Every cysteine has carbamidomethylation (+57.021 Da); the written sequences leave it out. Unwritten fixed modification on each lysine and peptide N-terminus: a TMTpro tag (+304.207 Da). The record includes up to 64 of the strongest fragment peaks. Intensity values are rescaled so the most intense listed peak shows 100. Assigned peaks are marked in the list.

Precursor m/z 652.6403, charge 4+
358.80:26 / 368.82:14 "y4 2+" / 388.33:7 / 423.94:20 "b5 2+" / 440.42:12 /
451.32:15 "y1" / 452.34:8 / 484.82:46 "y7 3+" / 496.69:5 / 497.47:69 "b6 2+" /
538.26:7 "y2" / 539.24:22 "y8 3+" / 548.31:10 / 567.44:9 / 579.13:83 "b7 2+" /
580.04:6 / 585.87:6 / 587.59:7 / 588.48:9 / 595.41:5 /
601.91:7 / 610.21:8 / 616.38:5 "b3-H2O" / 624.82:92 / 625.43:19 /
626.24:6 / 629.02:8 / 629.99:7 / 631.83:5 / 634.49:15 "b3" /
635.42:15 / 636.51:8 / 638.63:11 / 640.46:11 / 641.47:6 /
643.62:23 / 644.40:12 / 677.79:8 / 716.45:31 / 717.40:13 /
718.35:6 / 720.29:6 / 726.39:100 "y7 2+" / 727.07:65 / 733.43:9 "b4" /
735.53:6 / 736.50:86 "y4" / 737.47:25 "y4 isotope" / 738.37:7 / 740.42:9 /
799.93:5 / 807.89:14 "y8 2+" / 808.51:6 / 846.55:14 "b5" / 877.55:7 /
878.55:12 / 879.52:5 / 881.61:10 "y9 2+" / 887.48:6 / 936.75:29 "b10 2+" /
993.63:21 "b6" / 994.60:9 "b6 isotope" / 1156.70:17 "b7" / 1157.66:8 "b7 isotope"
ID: ELSVLFYPWKPTSK
P(correct): 99%
Chemical formula: C107[13C]21H198N20[15N]6O30; Calculated mass: 2606.5294 Da; Error: +1.0 ppm; Bonds covered: 8 of 13; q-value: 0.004; From protein: Beta-mannosidase (Manba, Q4FZV0); Position in protein: 852-865; Protein's organism: Rattus norvegicus; Observed mass: 2606.532 Da; Residues the ladder does not order: E1-S3, P8-K10, P11-T12

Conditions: The sample material stems from Rattus norvegicus. Proteolysis was carried out with trypsin. For these measurements the instrument was Orbitrap Fusion Lumos and fragmentation was done by CID. Fragments were measured at unit resolution, so match them within 0.5 m/z.